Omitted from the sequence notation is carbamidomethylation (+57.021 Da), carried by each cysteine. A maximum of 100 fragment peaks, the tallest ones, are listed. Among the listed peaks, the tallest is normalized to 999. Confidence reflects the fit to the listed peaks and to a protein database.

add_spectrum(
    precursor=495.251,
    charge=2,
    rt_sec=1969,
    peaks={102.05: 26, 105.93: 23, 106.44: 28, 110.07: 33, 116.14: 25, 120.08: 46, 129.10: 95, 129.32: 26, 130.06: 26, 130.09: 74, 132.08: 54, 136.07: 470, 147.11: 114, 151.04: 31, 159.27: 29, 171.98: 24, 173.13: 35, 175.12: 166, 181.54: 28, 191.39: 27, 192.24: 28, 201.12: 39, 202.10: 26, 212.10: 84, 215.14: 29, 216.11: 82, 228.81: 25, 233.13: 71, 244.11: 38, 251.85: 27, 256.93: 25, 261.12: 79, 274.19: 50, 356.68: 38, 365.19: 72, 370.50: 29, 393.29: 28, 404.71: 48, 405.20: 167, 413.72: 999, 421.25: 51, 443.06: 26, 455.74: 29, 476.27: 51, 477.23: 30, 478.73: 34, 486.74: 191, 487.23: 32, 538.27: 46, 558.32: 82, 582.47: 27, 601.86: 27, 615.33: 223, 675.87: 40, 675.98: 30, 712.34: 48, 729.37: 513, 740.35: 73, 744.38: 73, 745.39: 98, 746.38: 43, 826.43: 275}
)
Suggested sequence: YPNGHFVR (99%)
Modifications: none | Monoisotopic mass: 988.4879 Da | Intensity explained: 68% | Backbone bonds with an ion: 7 of 7 | Precursor neutral mass: 988.487 Da
Annotation: 175.12 y1 | 274.19 y2 | 421.25 y3 | 558.32 y4 | 615.33 y5 | 729.37 y6 | 365.19 y6++ | 826.43 y7 | 413.72 y7++ | 261.12 b2 | 712.34 y6-NH3 | 356.68 y6-NH3++ | 405.20 y7-NH3++ | 233.13 a2 | 486.74 p-NH3++ | 212.10 int. PN | 110.07 Imm-H | 120.08 Imm-F | 136.07 Imm-Y

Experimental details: Sample origin: Homo sapiens. Fragmentation used: HCD.